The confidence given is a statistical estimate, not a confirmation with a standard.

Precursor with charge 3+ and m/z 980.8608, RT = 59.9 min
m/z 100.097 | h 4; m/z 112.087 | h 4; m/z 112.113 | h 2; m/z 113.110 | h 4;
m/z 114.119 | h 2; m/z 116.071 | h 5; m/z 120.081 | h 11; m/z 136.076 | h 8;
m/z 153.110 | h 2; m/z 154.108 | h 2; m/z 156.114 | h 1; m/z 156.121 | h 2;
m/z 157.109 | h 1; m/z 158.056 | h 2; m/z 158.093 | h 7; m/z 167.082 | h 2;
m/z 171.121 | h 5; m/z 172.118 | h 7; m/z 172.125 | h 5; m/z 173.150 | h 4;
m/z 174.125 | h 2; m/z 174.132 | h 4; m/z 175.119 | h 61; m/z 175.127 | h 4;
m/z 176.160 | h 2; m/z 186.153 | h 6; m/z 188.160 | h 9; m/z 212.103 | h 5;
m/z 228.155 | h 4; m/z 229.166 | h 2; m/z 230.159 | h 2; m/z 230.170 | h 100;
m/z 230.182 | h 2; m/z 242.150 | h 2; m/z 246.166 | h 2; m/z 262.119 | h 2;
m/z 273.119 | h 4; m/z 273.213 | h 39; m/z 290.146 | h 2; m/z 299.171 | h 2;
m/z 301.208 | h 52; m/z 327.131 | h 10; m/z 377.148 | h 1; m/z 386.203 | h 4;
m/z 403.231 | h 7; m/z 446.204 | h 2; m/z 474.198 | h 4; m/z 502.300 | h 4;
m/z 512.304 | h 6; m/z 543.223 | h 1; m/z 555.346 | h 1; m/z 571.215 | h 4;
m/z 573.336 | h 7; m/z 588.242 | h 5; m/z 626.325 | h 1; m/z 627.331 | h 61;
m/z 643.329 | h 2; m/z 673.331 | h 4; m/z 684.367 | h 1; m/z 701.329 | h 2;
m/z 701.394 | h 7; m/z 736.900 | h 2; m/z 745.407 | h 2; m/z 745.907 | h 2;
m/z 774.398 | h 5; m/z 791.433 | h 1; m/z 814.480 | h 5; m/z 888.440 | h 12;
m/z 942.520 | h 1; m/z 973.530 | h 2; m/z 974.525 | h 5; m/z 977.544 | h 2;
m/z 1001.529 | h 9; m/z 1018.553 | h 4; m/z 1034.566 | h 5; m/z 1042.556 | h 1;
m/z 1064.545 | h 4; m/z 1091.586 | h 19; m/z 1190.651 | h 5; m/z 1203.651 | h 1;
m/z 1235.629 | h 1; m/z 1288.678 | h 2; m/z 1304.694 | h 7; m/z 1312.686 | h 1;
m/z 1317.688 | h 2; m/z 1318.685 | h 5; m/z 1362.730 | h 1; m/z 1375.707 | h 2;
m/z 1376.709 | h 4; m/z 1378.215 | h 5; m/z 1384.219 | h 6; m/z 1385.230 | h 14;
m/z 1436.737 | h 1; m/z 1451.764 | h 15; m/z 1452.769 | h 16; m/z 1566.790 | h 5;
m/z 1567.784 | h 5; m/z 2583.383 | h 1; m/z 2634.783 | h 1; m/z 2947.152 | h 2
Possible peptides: unknown

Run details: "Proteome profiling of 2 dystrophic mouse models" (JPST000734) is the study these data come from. Derived from Mus musculus. Recorded for this sample: strain: C57BL/6 background; material: tibialis anterior muscle; health: mixed: healthy and Duchenne muscular dystrophy models; multiplexed genotypes: wild type, mdx, mdx52 (3 mice each); fraction: IEF fraction 40. The sample was digested using trypsin. Run on Q Exactive, fragmented with HCD.